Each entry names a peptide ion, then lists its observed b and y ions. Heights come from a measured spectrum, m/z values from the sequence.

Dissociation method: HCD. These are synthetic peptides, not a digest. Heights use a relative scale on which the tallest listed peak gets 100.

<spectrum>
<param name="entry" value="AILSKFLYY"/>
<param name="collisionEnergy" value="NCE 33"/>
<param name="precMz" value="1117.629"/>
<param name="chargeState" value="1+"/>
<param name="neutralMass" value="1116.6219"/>
<mass>185.128 298.213 345.145 385.245 513.340 660.408 733.392 773.492 820.424</mass>
<int>49 39 6 36 20 100 10 34 5</int>
<label>"b2" "b3" "y2" "b4" "b5" "b6" "y5" "b7" "y6"</label>
</spectrum>

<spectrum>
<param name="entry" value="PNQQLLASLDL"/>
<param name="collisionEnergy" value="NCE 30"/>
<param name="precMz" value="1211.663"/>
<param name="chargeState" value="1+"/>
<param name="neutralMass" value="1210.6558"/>
<mass>212.103 340.162 468.220 518.282 581.304 694.388</mass>
<int>27 73 100 2 85 40</int>
<label>"b2" "b3" "b4" "y5" "b5" "b6"</label>
</spectrum>

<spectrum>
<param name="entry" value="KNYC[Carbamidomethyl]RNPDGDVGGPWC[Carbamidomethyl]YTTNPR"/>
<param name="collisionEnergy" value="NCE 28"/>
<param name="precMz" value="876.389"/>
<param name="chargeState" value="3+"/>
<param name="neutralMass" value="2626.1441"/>
<mass>136.074 175.119 243.145 272.172 386.215 418.695 456.206 487.262 524.735 553.246 588.310 597.772 610.759 626.282 654.793 660.294 688.804 704.327 717.315 751.373 761.841 765.841 836.383 858.881 896.391 911.404 938.896 1020.428 1031.463 1048.463 1097.483 1105.484 1111.479 1193.010 1194.536 1220.511 1250.032 1251.557 1308.579 1319.580 1376.601 1407.647 1433.623</mass>
<int>3 11 6 35 12 8 6 19 40 6 48 73 100 22 6 43 16 6 31 73 5 17 22 13 7 84 13 6 6 9 29 5 10 26 28 22 23 16 29 9 6 6 10</int>
<label>"imm. Y" "y1" "b2" "y2" "y3" "b6^2" "y7^2" "y4" "b8^2" "b9^2" "y5" "y9^2" "b10^2" "y10^2" "y11^2" "b11^2" "b12^2" "y12^2" "b13^2" "y6" "y13^2" "b14^2" "b6" "b15^2" "y16^2" "y7" "b16^2" "b17^2" "y18^2" "b8" "y8" "b9" "y19^2" "y20^2" "y9" "b10" "y21^2" "y10" "y11" "b11" "b12" "y12" "b13"</label>
</spectrum>

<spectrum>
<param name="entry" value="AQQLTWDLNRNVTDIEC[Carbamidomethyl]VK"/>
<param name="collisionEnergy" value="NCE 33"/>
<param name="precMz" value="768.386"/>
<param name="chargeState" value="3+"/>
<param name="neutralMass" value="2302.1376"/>
<mass>147.113 200.103 246.181 328.162 406.212 441.246 535.254 542.293 617.316 648.339 674.338 730.880 763.365 788.393 864.413 881.433 931.957 963.482 988.499 1052.528 1077.525 1347.669</mass>
<int>21 81 14 48 35 8 22 4 2 38 8 30 15 35 28 53 100 5 69 63 3 2</int>
<label>"y1" "b2" "y2" "b3" "y3" "b4" "y4" "b5" "y10^2" "y5" "y11^2" "y12^2" "y6" "y13^2" "y7" "y14^2" "y15^2" "y8" "y16^2" "y17^2" "y9" "y11"</label>
</spectrum>

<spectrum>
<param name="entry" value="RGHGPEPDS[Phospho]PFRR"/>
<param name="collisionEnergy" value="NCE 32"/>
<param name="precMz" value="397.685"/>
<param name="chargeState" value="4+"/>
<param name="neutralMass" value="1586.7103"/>
<mass>175.119 176.098 204.609 214.130 239.648 253.135 288.174 317.656 331.220 351.189 366.183 408.210 423.696 477.713 478.288 575.341 634.306</mass>
<int>45 72 23 14 3 13 70 31 3 46 5 100 3 7 5 5 21</int>
<label>"y1" "b3^2" "b4^2" "b2" "y3^2" "b5^2" "y4^2" "b6^2" "y2" "b3" "b7^2" "b4" "b8^2" "y7^2" "y3" "y4" "b6"</label>
</spectrum>

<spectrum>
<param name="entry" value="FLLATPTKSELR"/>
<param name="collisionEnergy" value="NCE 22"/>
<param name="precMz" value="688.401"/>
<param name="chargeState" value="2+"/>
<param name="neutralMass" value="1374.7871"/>
<mass>175.119 261.160 288.203 374.244 445.281 466.264 501.783 504.278 546.329 558.325 614.867 733.420 830.473 931.521 1002.558 1088.599 1115.642</mass>
<int>7 41 40 23 15 10 22 7 17 92 19 23 100 35 28 35 17</int>
<label>"y1" "b2" "y2" "b3" "b4" "y8^2" "y9^2" "y4" "b5" "y10^2" "y11^2" "y6" "y7" "y8" "y9" "b10" "y10"</label>
</spectrum>

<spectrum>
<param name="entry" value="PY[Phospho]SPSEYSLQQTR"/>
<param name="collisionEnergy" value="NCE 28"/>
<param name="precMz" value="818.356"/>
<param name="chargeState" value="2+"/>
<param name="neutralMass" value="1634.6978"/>
<mass>175.119 276.167 341.090 404.225 428.122 532.284 604.799 612.207 645.368 732.400 741.249 895.463 904.312 1111.538 1208.591 1232.487 1295.623 1360.546 1538.652</mass>
<int>12 6 100 16 95 15 5 7 13 28 15 37 6 6 90 5 82 5 14</int>
<label>"y1" "y2" "b2" "y3" "b3" "y4" "y10^2" "b5" "y5" "y6" "b6" "y7" "b7" "y9" "y10" "b10" "y11" "b11" "y12"</label>
</spectrum>

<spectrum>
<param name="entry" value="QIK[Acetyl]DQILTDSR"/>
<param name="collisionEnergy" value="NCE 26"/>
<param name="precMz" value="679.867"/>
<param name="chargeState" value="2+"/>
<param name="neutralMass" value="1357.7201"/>
<mass>175.119 242.150 262.151 377.178 412.255 478.226 527.282 559.296 591.310 615.838 655.341 704.394 768.425 832.452 881.509 947.479 1097.584 1117.585 1230.669</mass>
<int>5 24 73 25 14 68 21 29 100 8 5 41 5 32 3 72 1 61 2</int>
<label>"y1" "b2" "y2" "y3" "b3" "y4" "b4" "y9^2" "y5" "y10^2" "b5" "y6" "b6" "y7" "b7" "y8" "b9" "y9" "y10"</label>
</spectrum>